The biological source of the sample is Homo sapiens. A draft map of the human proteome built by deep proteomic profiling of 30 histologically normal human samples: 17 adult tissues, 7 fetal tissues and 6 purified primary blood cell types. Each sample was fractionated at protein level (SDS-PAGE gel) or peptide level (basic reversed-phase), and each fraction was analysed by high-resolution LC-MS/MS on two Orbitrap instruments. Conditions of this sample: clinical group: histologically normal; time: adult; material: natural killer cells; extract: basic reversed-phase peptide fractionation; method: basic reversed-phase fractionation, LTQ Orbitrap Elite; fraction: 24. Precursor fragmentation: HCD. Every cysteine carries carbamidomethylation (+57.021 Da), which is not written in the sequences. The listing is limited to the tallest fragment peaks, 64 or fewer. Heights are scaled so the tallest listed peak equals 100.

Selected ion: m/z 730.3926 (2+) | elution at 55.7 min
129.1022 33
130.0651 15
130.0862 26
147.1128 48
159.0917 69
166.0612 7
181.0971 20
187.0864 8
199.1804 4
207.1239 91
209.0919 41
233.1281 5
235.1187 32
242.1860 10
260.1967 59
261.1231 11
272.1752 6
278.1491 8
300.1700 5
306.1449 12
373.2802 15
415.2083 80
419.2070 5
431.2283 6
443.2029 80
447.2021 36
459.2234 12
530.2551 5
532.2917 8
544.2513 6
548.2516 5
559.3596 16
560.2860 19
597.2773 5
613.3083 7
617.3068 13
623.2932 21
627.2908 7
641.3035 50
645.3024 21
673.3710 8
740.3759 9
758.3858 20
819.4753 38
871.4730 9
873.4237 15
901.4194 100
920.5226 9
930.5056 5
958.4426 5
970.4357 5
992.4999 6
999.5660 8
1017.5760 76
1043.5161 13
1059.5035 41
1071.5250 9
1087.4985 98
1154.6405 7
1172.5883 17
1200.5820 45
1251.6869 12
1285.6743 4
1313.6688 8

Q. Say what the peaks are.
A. 901.4194 (b8) | 1087.4985 (b9) | 207.1239 (int(PH-CO)) | 415.2083 (a4) | 443.2029 (b4) | 1017.5760 (y8) | 159.0917 (imm. W) | 260.1967 (y2) | 641.3035 (b6) | 147.1128 (y1) | 1200.5820 (b10) | 1059.5035 (a9) | 209.0919 (b2) | 819.4753 (y6) | 447.2021 (int(PYW)) | 129.1022 (y1-H2O) | 235.1187 (int(PH)) | 130.0862 (y1-NH3) | 645.3024 (int(PTPYW)) | 623.2932 (b6-H2O) | 181.0971 (a2) | 758.3858 (int(PTPYWI)) | 560.2860 (int(PYWI)) | 1172.5883 (a10) | 559.3596 (y4) | 373.2802 (y3) | 873.4237 (a8) | 306.1449 (b3) | 1251.6869 (y10) | 459.2234 (int(PTPY)) | 261.1231 (int(PY)) | 242.1860 (y2-H2O) | 920.5226 (y7) | 278.1491 (a3) | 673.3710 (int(PYWIL)) | 1313.6688 (b11) | 999.5660 (y8-H2O) | 613.3083 (a6) | 1154.6405 (y9) | 544.2513 (b9++) | 272.1752 (int(WI-CO)) | 233.1281 (int(PY-CO)) | 300.1700 (int(WI)) | 548.2516 (int(TPYW)) | 1285.6743 (a11)

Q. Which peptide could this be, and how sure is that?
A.
- [Gln->pyro-Glu]-QPPHPTPYWILK 0.99

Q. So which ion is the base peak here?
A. The m/z 901.4194 peak is b8, meaning the first 8 residues (QPPHPTPY), charge 1+.

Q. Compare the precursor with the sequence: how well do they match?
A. A theoretical m/z of 730.3903 puts the error at +3.2 ppm.

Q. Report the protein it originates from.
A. Cathepsin W (CTSW, P56202), residues 319 to 330.